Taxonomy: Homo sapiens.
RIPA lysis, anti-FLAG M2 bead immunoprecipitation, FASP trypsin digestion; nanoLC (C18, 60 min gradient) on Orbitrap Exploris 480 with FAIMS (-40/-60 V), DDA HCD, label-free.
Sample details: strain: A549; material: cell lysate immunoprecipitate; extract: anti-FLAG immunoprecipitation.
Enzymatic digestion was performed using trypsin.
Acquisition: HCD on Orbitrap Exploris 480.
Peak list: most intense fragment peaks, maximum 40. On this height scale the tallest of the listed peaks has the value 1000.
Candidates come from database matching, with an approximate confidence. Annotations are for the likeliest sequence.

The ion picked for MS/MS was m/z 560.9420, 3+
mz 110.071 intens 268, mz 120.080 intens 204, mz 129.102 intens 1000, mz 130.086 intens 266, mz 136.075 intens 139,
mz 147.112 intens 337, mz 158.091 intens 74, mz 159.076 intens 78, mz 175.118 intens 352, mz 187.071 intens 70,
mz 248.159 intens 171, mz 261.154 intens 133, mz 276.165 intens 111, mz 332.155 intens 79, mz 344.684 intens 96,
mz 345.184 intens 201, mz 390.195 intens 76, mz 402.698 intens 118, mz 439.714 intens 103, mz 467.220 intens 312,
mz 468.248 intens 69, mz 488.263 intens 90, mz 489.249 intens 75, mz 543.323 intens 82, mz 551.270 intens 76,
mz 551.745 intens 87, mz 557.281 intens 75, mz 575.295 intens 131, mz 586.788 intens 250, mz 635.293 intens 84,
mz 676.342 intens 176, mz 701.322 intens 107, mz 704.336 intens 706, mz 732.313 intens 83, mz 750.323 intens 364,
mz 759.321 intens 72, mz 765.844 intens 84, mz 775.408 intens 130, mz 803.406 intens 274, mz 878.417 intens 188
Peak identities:
mz,ion
147.112,y1
248.159,y2
635.293,y6
750.323,y7
878.417,y8
439.714,y8^2+
489.249,y9^2+
488.263,b4
575.295,b5
704.336,b6
803.406,b7
129.102,y1-H2O
130.086,y1-NH3
732.313,y7-H2O
557.281,b5-H2O
676.342,a6
775.408,a7
Peptide: RLSMSEVKDDNSATK
Match probability: 99%
Modifications: none
Formula: C67H117N21O27S
Monoisotopic mass: 1679.8148 Da
Error: -6.3 ppm
Explained intensity: 58%
Protein match: Disks large homolog 5 (DLG5, Q8TDM6)
Residues: 1664-1678
Organism: Homo sapiens
Observed mass: 1679.804 Da
Order not shown by the fragments: R1-M4, D10-A13